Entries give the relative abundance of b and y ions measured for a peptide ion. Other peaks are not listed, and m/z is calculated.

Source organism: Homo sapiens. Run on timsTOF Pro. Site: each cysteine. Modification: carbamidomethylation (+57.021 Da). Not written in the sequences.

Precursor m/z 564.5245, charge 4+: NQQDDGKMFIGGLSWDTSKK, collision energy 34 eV
m/z 275.208 intensity 47 label y2; m/z 362.240 intensity 37 label y3; m/z 371.167 intensity 49 label b3; m/z 382.701 intensity 54 label y6++; m/z 486.194 intensity 59 label b4; m/z 511.269 intensity 100 label y9++; m/z 539.780 intensity 84 label y10++; m/z 578.314 intensity 36 label y5
m/z 601.221 intensity 61 label b5; m/z 658.243 intensity 37 label b6; m/z 764.394 intensity 46 label y6; m/z 851.426 intensity 61 label y7; m/z 917.378 intensity 51 label b8; m/z 1064.447 intensity 51 label b9; m/z 1078.553 intensity 51 label y10; m/z 1191.637 intensity 22 label y11

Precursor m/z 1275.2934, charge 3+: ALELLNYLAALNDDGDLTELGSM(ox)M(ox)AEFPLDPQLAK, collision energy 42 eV
m/z 331.234 intensity 8 label y3; m/z 556.345 intensity 53 label y5; m/z 671.372 intensity 82 label y6; m/z 817.445 intensity 73 label b7; m/z 833.894 intensity 62 label y15++; m/z 881.509 intensity 65 label y8; m/z 890.436 intensity 100 label y16++; m/z 930.529 intensity 52 label b8
m/z 1028.578 intensity 38 label y9; m/z 1157.620 intensity 18 label y10; m/z 1185.688 intensity 53 label b11; m/z 1299.731 intensity 8 label b12; m/z 1320.096 intensity 59 label y24++; m/z 1447.675 intensity 63 label y27++

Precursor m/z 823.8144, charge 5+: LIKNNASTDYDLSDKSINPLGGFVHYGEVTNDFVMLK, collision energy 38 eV
m/z 469.313 intensity 53 label b4; m/z 490.306 intensity 23 label y4; m/z 583.356 intensity 23 label b5; m/z 637.374 intensity 73 label y5; m/z 654.393 intensity 61 label b6; m/z 674.841 intensity 56 label b12++; m/z 708.347 intensity 6 label y12++; m/z 776.877 intensity 96 label y13++
m/z 839.918 intensity 85 label b15++; m/z 866.444 intensity 69 label y7; m/z 939.976 intensity 53 label b17++; m/z 956.967 intensity 54 label y17++; m/z 957.500 intensity 100 label b9; m/z 967.492 intensity 14 label y8; m/z 996.997 intensity 37 label b18++; m/z 1013.509 intensity 54 label y18++
m/z 1062.035 intensity 78 label y19++; m/z 1235.590 intensity 39 label b11; m/z 1252.624 intensity 28 label y11